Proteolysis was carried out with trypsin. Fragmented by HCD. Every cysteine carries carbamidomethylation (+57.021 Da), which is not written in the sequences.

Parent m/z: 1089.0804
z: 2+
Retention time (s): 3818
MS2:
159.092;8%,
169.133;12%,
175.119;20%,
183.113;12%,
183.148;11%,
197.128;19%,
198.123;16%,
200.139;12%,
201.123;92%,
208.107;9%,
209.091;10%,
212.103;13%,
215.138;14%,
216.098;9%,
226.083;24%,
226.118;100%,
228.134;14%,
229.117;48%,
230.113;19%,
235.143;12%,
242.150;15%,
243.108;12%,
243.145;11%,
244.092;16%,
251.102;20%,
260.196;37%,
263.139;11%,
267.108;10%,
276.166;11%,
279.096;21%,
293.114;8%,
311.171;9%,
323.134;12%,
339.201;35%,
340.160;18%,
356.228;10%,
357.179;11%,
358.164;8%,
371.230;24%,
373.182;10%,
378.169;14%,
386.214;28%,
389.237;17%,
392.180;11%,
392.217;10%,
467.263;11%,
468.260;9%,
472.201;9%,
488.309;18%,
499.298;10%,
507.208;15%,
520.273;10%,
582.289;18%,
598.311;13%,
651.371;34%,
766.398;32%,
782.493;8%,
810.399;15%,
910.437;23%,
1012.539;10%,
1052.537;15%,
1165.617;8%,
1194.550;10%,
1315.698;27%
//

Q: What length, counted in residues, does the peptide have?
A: Length: 18 residues.

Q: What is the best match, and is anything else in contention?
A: KNPQLQDLDIFVN[+0.9840]YVEIK (confident)

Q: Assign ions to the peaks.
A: 226.118 b2-NH3, 243.145 b2, 260.196 y2, 339.201 int(PQL), 340.160 int(NPQ), 357.179 int(LQD), 371.230 y3-H2O, 389.237 y3, 392.180 int(YVE), 467.263 int(PQLQ), 468.260 b4, 472.201 int(QDLD), 488.309 y4, 507.208 int(N[+0.9840]YVE), 582.289 int(PQLQD), 651.371 y5, 766.398 y6, 1012.539 y8, 1052.537 b9, 1165.617 b10

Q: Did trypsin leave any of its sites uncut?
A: 1 found, after K1.

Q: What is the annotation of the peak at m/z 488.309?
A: The identity of the m/z 488.309 peak is y4: the last 4 residues (VEIK), charge 1+.